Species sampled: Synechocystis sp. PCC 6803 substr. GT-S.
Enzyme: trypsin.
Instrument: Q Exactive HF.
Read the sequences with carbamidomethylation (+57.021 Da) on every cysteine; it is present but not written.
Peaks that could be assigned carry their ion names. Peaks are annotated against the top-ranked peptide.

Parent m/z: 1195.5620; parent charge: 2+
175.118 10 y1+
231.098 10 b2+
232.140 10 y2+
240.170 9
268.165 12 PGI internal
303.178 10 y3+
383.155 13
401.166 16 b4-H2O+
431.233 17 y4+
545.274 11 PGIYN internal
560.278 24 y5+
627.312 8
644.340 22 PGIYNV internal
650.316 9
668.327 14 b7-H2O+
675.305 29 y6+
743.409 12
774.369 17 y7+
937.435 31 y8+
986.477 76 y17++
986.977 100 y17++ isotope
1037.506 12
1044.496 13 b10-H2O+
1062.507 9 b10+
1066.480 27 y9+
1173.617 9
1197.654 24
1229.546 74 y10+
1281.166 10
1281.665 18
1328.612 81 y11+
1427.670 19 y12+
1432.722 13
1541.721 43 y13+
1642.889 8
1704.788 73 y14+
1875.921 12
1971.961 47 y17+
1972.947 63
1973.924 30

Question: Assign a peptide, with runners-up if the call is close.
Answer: ETSTPGIYNVVYEYVDEQAGR
Confidence: very strong
Lower-ranked matches: n/a

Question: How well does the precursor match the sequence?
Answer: The calculated m/z is 1195.5610, so the error is +0.9 ppm.

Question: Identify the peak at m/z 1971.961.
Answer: m/z 1971.961 is labelled y17+, which refers to the last 17 residues (PGIYNVVYEYVDEQAGR), charge 1+.

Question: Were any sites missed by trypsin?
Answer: None were missed.